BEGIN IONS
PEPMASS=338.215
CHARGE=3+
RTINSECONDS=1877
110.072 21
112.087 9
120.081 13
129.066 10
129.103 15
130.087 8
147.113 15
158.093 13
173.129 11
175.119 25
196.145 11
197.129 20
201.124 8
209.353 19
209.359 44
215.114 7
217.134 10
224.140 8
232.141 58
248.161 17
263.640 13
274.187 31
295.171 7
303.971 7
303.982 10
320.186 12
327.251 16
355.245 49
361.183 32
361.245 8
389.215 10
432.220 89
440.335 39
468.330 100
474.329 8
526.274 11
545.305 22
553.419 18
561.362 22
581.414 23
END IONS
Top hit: RVVLLAEGR
ID confidence: firm
Modified residues: none; Calculated mass: 1011.6189 Da; Share of listed intensity explained: 57%; Cleavages seen: 6 of 8; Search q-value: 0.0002; Measured neutral mass: 1011.623 Da; Residues the ladder does not order: R1-V3
Peaks accounted for:
imm(R-17)	112.087
y1-17	158.093
y1	175.119
y2-17	215.114
y2	232.141
a3	327.251
b3	355.245
y3	361.183
y4	432.220
a4	440.335
b4	468.330
y5	545.305
a5	553.419
b5	581.414

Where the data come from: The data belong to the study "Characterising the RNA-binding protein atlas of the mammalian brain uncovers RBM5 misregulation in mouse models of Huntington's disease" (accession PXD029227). Species: Mus musculus. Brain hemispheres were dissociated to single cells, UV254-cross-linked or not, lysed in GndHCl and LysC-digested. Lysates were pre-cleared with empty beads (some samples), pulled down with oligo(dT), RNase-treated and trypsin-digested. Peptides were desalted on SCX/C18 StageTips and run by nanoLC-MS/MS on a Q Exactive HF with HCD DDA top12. Digestion was done with trypsin. Which fragmentation method? HCD.